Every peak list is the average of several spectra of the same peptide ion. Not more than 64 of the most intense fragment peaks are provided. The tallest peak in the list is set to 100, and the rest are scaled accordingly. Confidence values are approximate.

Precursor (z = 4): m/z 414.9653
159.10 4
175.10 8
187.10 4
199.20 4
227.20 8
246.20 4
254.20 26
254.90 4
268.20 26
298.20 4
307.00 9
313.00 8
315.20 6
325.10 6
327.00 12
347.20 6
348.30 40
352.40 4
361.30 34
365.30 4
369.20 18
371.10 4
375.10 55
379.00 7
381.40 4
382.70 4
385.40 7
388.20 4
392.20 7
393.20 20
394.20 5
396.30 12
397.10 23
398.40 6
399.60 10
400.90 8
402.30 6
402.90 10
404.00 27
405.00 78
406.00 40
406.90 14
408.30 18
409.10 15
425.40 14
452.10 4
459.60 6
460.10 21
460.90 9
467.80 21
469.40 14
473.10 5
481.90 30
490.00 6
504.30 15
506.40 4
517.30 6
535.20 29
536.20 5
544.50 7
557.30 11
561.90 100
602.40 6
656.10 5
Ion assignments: 348.30 [y6++] | 405.00 [y7++ +L] | 561.90 [y9++ +WQ] | 375.10 [y9+++] | 535.20 [b6] | 268.20 [b6++] | 361.30 [b7++ +W] | 425.40 [b8++ +Q] | 481.90 [b9++ +L] | 517.30 [b6-H2O] | 254.20 [a3] | 159.10 [immonium W] | 536.20 [b6 M+1]
Rank 1: GHSGPVWQLGWAHPK - 99%
Molecular formula: C78H109N23O18 | Theoretical neutral mass: 1655.8321 Da | Explained intensity: 47% | Bonds covered: 4 of 14 | From protein: Protein transport protein sec13 (sec13, O94319) | Organism: Schizosaccharomyces pombe | Order not fixed by the main ion series: G1-V6, G10-K15

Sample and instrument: organism=Schizosaccharomyces pombe. The technique used to fragment the peptides was CID. MS2 resolution: low (0.5 m/z tolerance).